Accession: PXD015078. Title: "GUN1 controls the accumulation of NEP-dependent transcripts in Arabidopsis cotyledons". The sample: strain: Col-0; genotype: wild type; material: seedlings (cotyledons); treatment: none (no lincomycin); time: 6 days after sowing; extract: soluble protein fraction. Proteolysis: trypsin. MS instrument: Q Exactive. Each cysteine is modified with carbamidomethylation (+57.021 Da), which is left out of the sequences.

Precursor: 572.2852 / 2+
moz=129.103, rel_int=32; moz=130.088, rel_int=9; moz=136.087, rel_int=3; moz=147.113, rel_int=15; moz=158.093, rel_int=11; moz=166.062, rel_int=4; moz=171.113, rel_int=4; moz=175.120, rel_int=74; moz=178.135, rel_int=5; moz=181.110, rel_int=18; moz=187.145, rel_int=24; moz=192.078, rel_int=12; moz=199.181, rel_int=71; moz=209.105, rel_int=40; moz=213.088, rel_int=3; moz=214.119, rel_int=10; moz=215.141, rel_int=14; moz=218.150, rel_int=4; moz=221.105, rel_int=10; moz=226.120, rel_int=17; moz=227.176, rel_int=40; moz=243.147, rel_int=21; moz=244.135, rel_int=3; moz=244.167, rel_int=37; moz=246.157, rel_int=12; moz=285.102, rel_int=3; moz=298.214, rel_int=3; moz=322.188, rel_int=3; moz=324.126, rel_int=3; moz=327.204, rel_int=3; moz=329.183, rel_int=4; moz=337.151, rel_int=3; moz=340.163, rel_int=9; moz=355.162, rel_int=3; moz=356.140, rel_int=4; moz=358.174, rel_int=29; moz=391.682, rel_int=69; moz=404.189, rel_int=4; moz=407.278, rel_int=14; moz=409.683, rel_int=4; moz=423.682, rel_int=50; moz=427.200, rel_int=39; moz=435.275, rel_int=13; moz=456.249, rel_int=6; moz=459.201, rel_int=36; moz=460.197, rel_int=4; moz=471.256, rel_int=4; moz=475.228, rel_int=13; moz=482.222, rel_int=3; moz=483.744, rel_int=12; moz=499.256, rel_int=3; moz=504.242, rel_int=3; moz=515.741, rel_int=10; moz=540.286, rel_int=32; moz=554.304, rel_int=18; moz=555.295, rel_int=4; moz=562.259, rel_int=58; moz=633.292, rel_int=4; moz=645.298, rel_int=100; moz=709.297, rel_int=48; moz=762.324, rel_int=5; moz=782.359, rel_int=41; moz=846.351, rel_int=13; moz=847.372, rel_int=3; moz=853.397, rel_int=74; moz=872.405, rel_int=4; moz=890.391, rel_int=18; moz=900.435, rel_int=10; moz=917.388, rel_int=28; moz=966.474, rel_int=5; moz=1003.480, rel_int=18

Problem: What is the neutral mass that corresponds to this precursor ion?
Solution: It is 1142.556 Da, since (m/z − 1.00728) × 2 gives that value.

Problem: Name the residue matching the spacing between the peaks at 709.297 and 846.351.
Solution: Between the peaks lies a gap of 137.054, matching histidine (H), for which the residue mass is 137.059.

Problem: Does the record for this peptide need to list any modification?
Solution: Yes, it is modified: oxidation on M5.

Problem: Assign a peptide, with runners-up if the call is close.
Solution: IIAHM(ox)SANDR (0.99)

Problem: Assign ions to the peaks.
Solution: 158.093 -> y1-NH3 | 175.120 -> y1 | 199.181 -> a2 | 227.176 -> b2 | 298.214 -> b3 | 322.188 -> internal IAH | 356.140 -> internal AHM(ox) | 391.682 -> y7-CH4SO^2+ | 404.189 -> y3 | 407.278 -> a4 | 423.682 -> y7^2+ | 427.200 -> y8-CH4SO^2+ | 435.275 -> b4 | 459.201 -> y8^2+ | 475.228 -> y4 | 483.744 -> y9-CH4SO^2+ | 515.741 -> y9^2+ | 540.286 -> precursor-CH4SO^2+ | 562.259 -> y5 | 645.298 -> y6-CH4SO | 709.297 -> y6 | 782.359 -> y7-CH4SO | 846.351 -> y7 | 853.397 -> y8-CH4SO | 917.388 -> y8 | 966.474 -> y9-CH4SO

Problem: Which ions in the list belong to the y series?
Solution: y1, y3, y4, y5, y6, y7, y8 and y9.